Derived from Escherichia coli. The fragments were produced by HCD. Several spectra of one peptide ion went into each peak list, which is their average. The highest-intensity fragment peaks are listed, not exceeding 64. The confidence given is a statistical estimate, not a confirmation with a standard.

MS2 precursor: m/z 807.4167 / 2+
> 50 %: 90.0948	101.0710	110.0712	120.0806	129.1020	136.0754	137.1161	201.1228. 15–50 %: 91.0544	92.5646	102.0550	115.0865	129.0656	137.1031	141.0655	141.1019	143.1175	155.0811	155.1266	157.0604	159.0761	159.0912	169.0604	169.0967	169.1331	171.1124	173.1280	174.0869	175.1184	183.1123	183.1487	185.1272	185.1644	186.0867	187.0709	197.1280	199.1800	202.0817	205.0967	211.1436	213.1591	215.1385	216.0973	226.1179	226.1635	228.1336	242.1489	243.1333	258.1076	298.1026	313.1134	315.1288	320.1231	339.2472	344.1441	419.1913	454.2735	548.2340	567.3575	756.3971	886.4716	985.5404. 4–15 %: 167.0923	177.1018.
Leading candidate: NSQGELVGFDIDLAK[Label:13C(6)15N(2)]
Reliability: 0.99
Not ruled out: none in contention
Calculated monoisotopic mass: 1612.8188 Da
Bond coverage: 8 of 14
Assigned peaks:
101.0710 → Q immonium
102.0550 → E immonium
120.0806 → F immonium
137.1161 → y1-18
155.1266 → y1
174.0869 → a2
202.0817 → b2
226.1635 → y2
313.1134 → b3-17
315.1288 → internal QGE
320.1231 → internal GFD
339.2472 → y3
344.1441 → internal DID
419.1913 → internal VGFD
454.2735 → y4
567.3575 → y5
886.4716 → y8
985.5404 → y9